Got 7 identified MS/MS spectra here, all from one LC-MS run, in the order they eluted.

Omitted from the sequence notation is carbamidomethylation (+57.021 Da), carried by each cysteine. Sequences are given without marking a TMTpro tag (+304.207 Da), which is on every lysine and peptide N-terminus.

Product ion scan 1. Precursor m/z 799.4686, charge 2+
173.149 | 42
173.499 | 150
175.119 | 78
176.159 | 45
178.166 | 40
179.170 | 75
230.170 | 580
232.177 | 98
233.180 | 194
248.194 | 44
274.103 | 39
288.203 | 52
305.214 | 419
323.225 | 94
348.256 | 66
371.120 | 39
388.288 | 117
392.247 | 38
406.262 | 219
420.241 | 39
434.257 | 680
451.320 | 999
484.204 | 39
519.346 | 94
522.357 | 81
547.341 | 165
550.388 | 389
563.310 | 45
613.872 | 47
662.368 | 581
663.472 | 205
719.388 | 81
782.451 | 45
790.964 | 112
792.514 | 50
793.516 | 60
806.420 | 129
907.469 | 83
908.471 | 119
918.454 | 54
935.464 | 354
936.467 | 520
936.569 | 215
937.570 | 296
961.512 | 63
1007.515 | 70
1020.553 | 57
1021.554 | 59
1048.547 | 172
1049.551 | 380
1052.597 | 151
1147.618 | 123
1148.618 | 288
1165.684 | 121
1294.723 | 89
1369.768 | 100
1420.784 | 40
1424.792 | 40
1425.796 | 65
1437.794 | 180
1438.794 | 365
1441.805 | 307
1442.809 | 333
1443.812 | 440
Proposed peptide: EIDGSEIVK (secure, 99%)
Calculated mass: 1596.9220 Da
Error: +0.4 ppm
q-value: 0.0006
Source protein: Dedicator of cytokinesis protein 4 (Dock4, A0A8I5ZNR8)
Position in protein: 606-614
Identified fragments: 274.103 internal GSE, 305.214 tag ion, 406.262 a1, 434.257 b1, 451.320 y1, 519.346 a2, 547.341 b2, 550.388 y2, 662.368 b3, 663.472 y3, 719.388 b4, 792.514 y4, 806.420 b5, 907.469 a6, 935.464 b6, 936.569 y6, 1020.553 a7, 1021.554 a7 13C, 1048.547 b7, 1147.618 b8

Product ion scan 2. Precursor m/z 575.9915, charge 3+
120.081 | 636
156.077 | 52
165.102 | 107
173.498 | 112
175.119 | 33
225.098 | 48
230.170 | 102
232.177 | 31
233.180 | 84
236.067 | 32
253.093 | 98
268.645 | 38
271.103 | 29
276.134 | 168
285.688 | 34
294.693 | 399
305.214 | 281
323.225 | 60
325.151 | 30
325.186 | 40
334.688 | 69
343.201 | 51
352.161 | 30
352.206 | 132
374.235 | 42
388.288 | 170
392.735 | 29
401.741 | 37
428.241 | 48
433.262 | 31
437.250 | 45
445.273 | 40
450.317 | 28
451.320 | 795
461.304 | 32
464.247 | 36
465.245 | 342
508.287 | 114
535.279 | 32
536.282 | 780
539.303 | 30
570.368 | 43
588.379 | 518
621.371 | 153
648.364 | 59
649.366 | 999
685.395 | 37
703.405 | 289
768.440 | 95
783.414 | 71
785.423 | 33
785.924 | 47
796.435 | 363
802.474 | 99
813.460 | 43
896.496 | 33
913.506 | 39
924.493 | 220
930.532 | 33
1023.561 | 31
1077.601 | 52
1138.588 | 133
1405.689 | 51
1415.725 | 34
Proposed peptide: CALFQVDHK (secure, 99%)
Calculated mass: 1724.9529 Da
Error: -0.1 ppm
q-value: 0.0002
Source protein: cAMP and cAMP-inhibited cGMP 3',5'-cyclic phosphodiesterase 10A (Pde10a, Q9QYJ6)
Position in protein: 297-305
Identified fragments: 120.081 imm F, 225.098 internal DH-CO, 253.093 internal DH, 276.134 internal FQ, 294.693 y2 2+, 305.214 tag ion, 343.201 y3-H2O 2+, 352.161 internal VDH, 352.206 y3 2+, 392.735 y4-H2O 2+, 401.741 y4 2+, 437.250 a1, 451.320 y1, 465.245 b1, 508.287 a2, 536.282 b2, 539.303 y6 2+, 570.368 y2-H2O, 588.379 y2, 621.371 a3, 649.366 b3, 685.395 y3-H2O, 703.405 y3, 768.440 a4, 796.435 b4, 802.474 y4, 896.496 a5, 913.506 y5-NH3, 924.493 b5, 930.532 y5, 1023.561 b6, 1077.601 y6, 1138.588 b7

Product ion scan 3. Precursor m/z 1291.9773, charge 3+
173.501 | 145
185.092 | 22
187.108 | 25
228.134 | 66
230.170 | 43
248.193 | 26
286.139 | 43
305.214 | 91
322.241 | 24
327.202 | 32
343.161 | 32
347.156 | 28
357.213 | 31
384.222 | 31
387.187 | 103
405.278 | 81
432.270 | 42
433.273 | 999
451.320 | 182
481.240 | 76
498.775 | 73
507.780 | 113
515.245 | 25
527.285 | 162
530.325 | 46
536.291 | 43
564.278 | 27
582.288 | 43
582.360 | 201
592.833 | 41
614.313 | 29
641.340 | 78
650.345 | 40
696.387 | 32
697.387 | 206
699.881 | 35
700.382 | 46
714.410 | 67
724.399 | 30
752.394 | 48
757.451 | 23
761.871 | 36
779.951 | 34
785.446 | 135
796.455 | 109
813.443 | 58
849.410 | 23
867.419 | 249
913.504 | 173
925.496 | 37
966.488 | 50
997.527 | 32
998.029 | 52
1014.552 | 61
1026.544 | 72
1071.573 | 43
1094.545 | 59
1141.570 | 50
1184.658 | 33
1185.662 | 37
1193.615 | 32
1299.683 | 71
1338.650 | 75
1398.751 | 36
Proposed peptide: QPPSAQTGLDVQVVSAAGDSGTM(+15.99)SQDTEVDMK (probable, 90%)
Calculated mass: 3872.8905 Da
Error: +5.0 ppm
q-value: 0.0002
Source protein: Amino acid transporter heavy chain SLC3A2 (Slc3a2, A0A0H2UHQ0)
Position in protein: 18-49
Identified fragments: 185.092 internal PS, 187.108 internal VS, 228.134 internal VQ, 286.139 internal GLD, 305.214 tag ion, 327.202 internal VQV, 343.161 internal DVQ, 357.213 internal VVSA, 387.187 internal TGLD, 405.278 a1, 433.273 b1, 451.320 y1, 481.240 internal PPSAQ, 530.325 b2, 582.288 internal PPSAQT, 582.360 y2, 697.387 y3, 714.410 b4, 757.451 a5, 785.446 b5, 796.455 y4, 913.504 b6, 925.496 y5, 997.527 b7-NH3, 1014.552 b7, 1026.544 y6, 1071.573 b8, 1141.570 y7, 1184.658 b9, 1185.662 b9 13C, 1299.683 b10, 1338.650 y9-H2O, 1398.751 b11

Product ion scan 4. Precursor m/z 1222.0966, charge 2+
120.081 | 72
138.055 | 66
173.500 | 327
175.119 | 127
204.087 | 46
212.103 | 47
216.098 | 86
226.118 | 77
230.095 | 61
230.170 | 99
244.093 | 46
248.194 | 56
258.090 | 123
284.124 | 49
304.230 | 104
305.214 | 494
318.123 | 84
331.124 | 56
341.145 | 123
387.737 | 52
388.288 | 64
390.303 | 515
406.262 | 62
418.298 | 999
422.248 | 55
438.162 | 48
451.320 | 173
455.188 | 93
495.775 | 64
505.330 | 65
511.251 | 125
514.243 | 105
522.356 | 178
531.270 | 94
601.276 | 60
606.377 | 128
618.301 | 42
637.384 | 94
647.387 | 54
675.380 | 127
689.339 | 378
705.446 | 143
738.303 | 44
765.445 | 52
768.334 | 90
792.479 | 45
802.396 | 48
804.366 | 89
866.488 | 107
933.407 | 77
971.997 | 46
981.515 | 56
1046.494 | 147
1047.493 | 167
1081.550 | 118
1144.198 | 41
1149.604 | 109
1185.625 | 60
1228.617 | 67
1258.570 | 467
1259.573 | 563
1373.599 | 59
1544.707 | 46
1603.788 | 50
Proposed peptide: LPCPQGLDPDIEDASPVCR (secure, 99%)
Calculated mass: 2442.1844 Da
Error: -2.3 ppm
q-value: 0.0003
Source protein: Dual E2 ubiquitin-conjugating enzyme/E3 ubiquitin-protein ligase BIRC6 (Birc6, A0A0G2JZ53)
Position in protein: 4903-4921
Identified fragments: 175.119 y1, 226.118 internal PQ, 230.095 internal PC-CO, 258.090 internal PC, 305.214 tag ion, 318.123 y2-NH3, 390.303 a1, 418.298 b1, 511.251 internal PQGLD, 514.243 y4-NH3, 531.270 y4, 601.276 y5-NH3, 618.301 y5, 647.387 a3, 675.380 b3, 689.339 y6, 804.366 y7, 933.407 y8, 1046.494 y9, 1047.493 y9 13C, 1185.625 b8, 1258.570 y11, 1259.573 y11 13C, 1373.599 y12

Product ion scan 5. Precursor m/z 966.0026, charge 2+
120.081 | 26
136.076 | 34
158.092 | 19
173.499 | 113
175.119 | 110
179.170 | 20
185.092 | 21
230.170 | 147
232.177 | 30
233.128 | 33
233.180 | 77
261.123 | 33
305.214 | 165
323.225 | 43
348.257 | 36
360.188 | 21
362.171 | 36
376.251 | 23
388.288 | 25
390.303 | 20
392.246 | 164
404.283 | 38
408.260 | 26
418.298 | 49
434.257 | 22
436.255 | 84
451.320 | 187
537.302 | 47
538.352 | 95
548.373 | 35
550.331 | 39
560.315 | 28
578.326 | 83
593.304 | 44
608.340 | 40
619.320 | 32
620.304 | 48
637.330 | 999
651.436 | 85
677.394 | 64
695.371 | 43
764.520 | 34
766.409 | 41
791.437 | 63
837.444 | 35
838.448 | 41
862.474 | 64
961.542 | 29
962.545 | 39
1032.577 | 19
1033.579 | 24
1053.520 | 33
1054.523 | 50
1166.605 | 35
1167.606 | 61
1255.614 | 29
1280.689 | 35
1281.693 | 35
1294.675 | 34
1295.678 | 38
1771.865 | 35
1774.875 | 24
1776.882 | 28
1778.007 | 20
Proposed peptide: SWVNAVAFDPYTTR (secure, 99%)
Calculated mass: 1929.9910 Da
Error: -0.2 ppm
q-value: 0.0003
Identified fragments: 120.081 imm F, 136.076 imm Y, 158.092 y1-NH3, 175.119 y1, 233.128 internal PY-CO, 261.123 internal PY, 305.214 tag ion, 360.188 y3-NH3, 362.171 internal PYT, 392.246 b1, 550.331 a2, 560.315 b2-H2O, 578.326 b2, 619.320 y5-H2O, 620.304 y5-NH3, 637.330 y5, 677.394 b3, 791.437 b4, 862.474 b5, 961.542 b6, 1032.577 b7, 1033.579 b7 13C, 1294.675 b9, 1295.678 b9 13C
Probably mixed in: MTASAASELILSK, charge 2, m/z 965.56; its peaks: 451.320 y1, 537.302 b2, 538.352 y2, 608.340 b3, 651.436 y3, 695.371 b4, 764.520 y4, 766.409 b5, 837.444 b6, 1053.520 b8, 1166.605 b9

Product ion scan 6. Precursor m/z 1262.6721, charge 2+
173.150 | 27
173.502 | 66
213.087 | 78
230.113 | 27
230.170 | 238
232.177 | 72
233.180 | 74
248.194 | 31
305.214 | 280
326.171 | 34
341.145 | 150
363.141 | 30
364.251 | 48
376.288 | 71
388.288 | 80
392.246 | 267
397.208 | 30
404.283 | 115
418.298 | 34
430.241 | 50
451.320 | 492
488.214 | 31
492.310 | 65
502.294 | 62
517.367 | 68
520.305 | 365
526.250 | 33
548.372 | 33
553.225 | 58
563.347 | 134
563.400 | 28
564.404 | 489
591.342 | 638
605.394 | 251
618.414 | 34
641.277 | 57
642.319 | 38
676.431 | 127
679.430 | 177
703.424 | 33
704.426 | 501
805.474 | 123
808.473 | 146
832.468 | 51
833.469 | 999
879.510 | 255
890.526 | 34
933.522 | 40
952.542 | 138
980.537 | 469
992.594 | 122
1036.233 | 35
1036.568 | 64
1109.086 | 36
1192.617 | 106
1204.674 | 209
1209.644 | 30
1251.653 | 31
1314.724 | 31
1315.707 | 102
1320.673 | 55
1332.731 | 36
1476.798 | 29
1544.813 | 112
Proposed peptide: SQALEFPDQPDIAEDLK (secure, 99%)
Calculated mass: 2523.3354 Da
Error: -2.3 ppm
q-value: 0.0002
Source protein: Calcium/calmodulin-dependent protein kinase kinase 2 (Camkk2, O88831)
Position in protein: 403-419
Identified fragments: 213.087 internal PD, 305.214 tag ion, 326.171 internal PDI, 341.145 internal PDQ, 364.251 a1, 392.246 b1, 397.208 internal PDIA, 451.320 y1, 488.214 internal FPDQ, 492.310 a2, 502.294 b2-H2O, 520.305 b2, 526.250 internal PDIAE, 553.225 internal PDQPD, 563.347 a3, 564.404 y2, 591.342 b3, 641.277 internal PDIAED, 676.431 a4, 679.430 y3, 704.426 b4, 805.474 a5, 808.473 y4, 833.469 b5, 879.510 y5, 952.542 a6, 980.537 b6, 992.594 y6, 1192.617 b8, 1204.674 y8, 1314.724 y9-H2O, 1315.707 y9-NH3, 1320.673 b9, 1332.731 y9, 1544.813 y11

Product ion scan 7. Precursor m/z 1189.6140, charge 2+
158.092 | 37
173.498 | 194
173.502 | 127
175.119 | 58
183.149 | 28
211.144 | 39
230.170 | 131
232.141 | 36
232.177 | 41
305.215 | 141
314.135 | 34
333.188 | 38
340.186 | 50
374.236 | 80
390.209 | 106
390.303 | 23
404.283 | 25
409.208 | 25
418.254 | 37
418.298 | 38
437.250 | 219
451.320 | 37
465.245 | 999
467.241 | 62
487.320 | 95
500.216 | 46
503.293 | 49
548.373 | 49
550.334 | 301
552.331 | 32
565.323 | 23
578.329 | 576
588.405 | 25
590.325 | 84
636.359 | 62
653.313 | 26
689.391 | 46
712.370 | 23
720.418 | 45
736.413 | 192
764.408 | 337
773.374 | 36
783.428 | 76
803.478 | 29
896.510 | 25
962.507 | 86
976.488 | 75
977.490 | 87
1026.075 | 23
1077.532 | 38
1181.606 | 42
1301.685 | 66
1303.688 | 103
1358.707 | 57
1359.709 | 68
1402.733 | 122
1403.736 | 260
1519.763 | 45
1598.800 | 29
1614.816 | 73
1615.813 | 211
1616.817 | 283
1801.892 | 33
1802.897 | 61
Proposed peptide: CIWPDTPLECIVSLGTGR (secure, 99%)
Calculated mass: 2377.2095 Da
Error: +1.7 ppm
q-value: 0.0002
Source protein: Calcium-independent phospholipase A2-gamma (Pnpla8, D3ZRC4)
Position in protein: 639-656
Identified fragments: 158.092 y1-NH3, 175.119 y1, 183.149 internal PL-CO, 211.144 internal PL, 232.141 y2, 305.215 tag ion, 314.135 internal PDT, 333.188 y3, 340.186 internal PLE, 390.209 y4, 437.250 a1, 465.245 b1, 500.216 internal WPDT, 503.293 y5, 550.334 a2, 578.329 b2, 590.325 y6, 653.313 internal PDTPLE, 689.391 y7, 712.370 internal PLECIV, 736.413 a3, 764.408 b3, 962.507 y9, 976.488 b5, 977.490 b5 13C, 1077.532 b6, 1301.685 y12, 1402.733 y13, 1614.816 y15

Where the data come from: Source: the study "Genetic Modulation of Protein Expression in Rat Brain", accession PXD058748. Sample organism: Rattus norvegicus. Conditions of this sample: material: whole brain. The proteins had been digested by trypsin. Spectra were acquired by HCD fragmentation; the instrument was Orbitrap Fusion.